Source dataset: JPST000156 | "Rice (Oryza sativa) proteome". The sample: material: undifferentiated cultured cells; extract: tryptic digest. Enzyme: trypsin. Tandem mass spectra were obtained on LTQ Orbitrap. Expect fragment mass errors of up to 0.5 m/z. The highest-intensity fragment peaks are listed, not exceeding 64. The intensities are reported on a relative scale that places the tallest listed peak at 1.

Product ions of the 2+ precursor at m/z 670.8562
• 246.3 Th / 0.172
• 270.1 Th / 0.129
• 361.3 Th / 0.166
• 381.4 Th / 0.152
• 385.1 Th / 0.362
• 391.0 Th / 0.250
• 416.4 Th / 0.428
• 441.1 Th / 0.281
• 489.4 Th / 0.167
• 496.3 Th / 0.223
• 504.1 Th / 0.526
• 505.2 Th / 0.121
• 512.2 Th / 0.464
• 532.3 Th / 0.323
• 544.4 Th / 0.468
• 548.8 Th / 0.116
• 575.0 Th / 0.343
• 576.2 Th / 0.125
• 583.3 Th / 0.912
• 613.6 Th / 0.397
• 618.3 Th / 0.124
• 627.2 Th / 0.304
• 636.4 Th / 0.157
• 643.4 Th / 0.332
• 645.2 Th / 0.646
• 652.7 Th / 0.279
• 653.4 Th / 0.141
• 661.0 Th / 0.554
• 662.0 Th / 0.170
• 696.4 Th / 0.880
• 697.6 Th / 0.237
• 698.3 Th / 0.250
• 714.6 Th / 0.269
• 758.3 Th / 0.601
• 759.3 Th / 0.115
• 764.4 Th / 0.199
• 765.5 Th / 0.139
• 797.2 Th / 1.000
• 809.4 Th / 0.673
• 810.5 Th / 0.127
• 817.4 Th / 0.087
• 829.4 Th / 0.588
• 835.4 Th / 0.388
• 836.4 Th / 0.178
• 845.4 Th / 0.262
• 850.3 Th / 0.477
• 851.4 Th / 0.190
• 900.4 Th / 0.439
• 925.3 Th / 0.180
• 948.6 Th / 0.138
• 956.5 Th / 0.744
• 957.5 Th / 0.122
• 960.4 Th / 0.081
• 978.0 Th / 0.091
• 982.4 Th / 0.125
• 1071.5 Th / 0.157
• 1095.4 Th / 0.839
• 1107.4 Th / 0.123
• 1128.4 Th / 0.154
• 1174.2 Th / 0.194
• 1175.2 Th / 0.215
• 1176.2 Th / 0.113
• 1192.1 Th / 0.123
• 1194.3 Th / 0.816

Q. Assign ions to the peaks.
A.
mz,ion
246.3,y2
416.4,y4
544.4,y5
643.4,y6
714.6,y7
829.4,y8
900.4,y9
441.1,b4
512.2,b5
627.2,b6
698.3,b7
797.2,b8
925.3,b9
982.4,b10
1095.4,b11
1194.3,b12

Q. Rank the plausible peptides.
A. {"(-17.03)-QESLADAVQGIVK": "99%"}

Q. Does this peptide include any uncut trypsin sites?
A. It has none.

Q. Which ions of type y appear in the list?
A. y2, y4, y5, y6, y7, y8 and y9.

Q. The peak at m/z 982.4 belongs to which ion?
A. m/z 982.4, ion b10, the first 10 residues (QESLADAVQG), charge 1+.